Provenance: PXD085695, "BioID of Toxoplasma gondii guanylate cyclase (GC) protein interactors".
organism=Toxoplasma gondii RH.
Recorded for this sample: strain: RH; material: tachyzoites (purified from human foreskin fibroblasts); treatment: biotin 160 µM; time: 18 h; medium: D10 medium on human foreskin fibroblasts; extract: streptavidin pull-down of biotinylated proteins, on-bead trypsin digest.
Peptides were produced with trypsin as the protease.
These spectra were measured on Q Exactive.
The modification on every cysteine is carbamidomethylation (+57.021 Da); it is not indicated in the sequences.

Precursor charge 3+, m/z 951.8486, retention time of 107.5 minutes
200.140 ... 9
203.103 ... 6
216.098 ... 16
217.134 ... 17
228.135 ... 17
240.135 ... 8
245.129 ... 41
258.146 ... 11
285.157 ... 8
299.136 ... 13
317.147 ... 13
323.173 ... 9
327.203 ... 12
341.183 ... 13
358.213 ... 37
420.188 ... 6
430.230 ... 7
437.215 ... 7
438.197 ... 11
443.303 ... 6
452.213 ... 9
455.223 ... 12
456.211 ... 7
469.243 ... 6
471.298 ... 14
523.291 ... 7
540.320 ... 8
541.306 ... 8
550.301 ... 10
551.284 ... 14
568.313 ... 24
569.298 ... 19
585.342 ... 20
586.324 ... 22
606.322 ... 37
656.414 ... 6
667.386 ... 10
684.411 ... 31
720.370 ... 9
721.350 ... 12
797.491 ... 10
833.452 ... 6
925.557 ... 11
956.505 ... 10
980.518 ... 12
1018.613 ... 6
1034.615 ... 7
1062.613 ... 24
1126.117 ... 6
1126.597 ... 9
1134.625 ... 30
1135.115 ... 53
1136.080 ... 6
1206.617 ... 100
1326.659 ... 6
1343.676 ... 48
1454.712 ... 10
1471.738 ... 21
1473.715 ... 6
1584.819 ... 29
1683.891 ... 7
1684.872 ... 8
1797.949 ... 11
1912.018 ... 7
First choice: GVTTNIPFILNVLQHPEFLNGTATTR
Estimated probability: 90%
Lower-ranked matches: none
Modifications: none
Monoisotopic mass: 2852.5185 Da
Bond coverage: 12 of 25
Protein: pyruvate carboxylase (BN1205_032410, V4YQK1)
Protein positions: 637-662
Measured neutral mass: 2852.524 Da
Fragment matches:
606.322  y6
720.370  y7
833.452  y8
980.518  y9
1206.617  y11
1343.676  y12
1471.738  y13
1584.819  y14
1683.891  y15
1797.949  y16
1134.625  y20^2
258.146  b3
586.324  b6
1326.659  y12-17
1454.712  y13-17
1126.117  y20-17^2
240.135  b3-18
341.183  b4-18
455.223  b5-18
456.211  b5-17
568.313  b6-18
569.298  b6-17
200.140  internal NI-28
203.103  internal TT
216.098  internal TN
217.134  internal PF-28
228.135  internal NI
245.129  internal PF
285.157  internal LNG
299.136  internal TTN-18
317.147  internal TTN
327.203  internal LNV
358.213  internal IPF
430.230  internal TTNI
471.298  internal IPFI
585.342  internal PFILN
684.411  internal PFILNV